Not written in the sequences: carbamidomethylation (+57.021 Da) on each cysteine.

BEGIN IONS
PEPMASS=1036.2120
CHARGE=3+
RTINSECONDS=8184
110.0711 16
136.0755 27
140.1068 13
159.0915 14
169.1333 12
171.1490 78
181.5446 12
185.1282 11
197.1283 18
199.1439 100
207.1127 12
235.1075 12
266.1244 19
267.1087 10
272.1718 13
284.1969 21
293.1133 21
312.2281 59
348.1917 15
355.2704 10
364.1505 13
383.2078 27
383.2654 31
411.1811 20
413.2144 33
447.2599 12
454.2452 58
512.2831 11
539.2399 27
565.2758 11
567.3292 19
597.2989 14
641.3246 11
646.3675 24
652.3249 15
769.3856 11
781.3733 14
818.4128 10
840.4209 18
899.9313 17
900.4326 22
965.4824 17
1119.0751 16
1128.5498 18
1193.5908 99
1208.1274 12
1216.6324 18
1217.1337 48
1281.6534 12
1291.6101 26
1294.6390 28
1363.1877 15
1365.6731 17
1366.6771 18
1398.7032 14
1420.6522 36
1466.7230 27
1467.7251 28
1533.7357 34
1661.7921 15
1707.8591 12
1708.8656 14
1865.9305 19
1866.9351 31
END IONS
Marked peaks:
413.2144,y3 +HEK
207.1127,y3^2+
512.2831,y4 +V
641.3246,y5 +E
769.3856,y6 +Q
840.4209,y7 +A
1193.5908,y10 +PQQ
597.2989,y10^2+
1294.6390,y11 +T
1365.6731,y12 +A
1466.7230,y13 +T
1707.8591,y15 +GK[Propionyl]
1865.9305,y17 +GT
1216.6324,y22^2+
199.1439,b2 +VV
312.2281,b3 +L
383.2654,b4 +A
1208.1274,y22-NH3^2+
171.1490,a2
355.2704,a4
169.1333,internal PV-CO
185.1282,internal LA
197.1283,internal PV
235.1075,internal AY
267.1087,internal HE
284.1969,internal VLA
293.1133,internal YE
348.1917,internal LAY
364.1505,internal AYE
383.2078,internal PVW
447.2599,internal VLAY
454.2452,internal PVWA
567.3292,internal PVWAI
110.0711,imm. H
136.0755,imm. Y
159.0915,imm. W
1217.1337,y22^2+ iso1
1366.6771,y12 iso1
1467.7251,y13 iso1
1708.8656,y15 iso1
1866.9351,y17 iso1
Matches:
* VVLAYEPVWAIGTGK[Propionyl]TATPQQAQEVHEK - 0.90
Modified residues: propionylation on K15; Monoisotopic mass: 3105.6135 Da; Precursor mass error: +0.2 ppm; Explained intensity: 72%; Bond coverage: 15 of 27; Protein: Triosephosphate isomerase (TPI1, P60174); Residues: 161-188; Taxon: Homo sapiens; Observed mass: 3105.614 Da

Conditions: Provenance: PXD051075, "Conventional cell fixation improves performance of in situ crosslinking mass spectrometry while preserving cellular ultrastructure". The study covers Escherichia coli and Homo sapiens. Conditions of this sample: strain: A549; material: cells; treatment: no fixation; dose: 1 mM labeling reagent; time: 30 min labeling; medium: Ham's F-12K with 10% FBS. Proteolysis: trypsin. Fragment spectra were generated by HCD and measured on Orbitrap Eclipse.